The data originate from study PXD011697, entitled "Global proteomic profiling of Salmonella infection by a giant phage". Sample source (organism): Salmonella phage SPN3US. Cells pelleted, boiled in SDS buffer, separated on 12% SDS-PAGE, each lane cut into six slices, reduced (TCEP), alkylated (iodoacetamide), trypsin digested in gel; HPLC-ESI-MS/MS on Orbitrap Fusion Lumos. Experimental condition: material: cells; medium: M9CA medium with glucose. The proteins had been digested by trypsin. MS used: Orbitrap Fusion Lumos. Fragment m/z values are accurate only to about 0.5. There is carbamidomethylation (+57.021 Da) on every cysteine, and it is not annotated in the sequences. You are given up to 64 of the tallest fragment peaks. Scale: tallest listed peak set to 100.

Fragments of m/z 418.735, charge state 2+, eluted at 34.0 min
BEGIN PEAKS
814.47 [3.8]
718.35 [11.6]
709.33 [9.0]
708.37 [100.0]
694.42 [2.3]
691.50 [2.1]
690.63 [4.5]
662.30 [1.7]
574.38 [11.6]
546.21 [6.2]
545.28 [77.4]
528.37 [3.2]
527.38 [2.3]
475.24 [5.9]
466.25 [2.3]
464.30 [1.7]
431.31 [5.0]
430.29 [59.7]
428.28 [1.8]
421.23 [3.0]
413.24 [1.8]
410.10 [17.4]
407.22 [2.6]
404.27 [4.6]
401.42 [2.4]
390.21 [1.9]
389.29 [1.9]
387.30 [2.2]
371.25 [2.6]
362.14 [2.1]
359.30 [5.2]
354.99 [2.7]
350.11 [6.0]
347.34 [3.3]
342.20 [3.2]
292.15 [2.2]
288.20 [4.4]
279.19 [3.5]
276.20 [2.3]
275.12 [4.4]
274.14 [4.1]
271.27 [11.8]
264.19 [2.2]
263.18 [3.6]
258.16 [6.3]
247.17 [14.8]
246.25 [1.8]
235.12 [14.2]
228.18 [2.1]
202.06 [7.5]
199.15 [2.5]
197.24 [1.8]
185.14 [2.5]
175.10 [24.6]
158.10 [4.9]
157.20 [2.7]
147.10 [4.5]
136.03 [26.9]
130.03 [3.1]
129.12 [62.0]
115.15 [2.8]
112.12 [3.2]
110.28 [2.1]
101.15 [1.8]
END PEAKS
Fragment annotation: 708.37: y6+, 545.28: y5+, 430.29: y4+, 136.03: immonium Y, 175.10: y1+, 271.27: y2-NH3+, 709.33: y6+ iso1, 546.21: y5+ iso1, 359.30: y3+, 431.31: y4+ iso1, 158.10: y1-NH3+, 275.12: b2-NH3+, 288.20: y2+, 274.14: b2-H2O+, 528.37: y5-NH3+, 342.20: y3-NH3+, 157.20: y1-H2O+, 407.22: b3+, 527.38: y5-H2O+, 292.15: b2+, 390.21: b3-NH3+, 101.15: a1+
Top candidate: KYDAALR, 0.99
Elemental formula: C37H61N11O11; Monoisotopic mass: 835.4552 Da; From protein: Uncharacterized protein (SPN3US_0054, G5DEE7); Location: 181-187; Taxon: Salmonella phage; Residues whose order the peaks leave open: none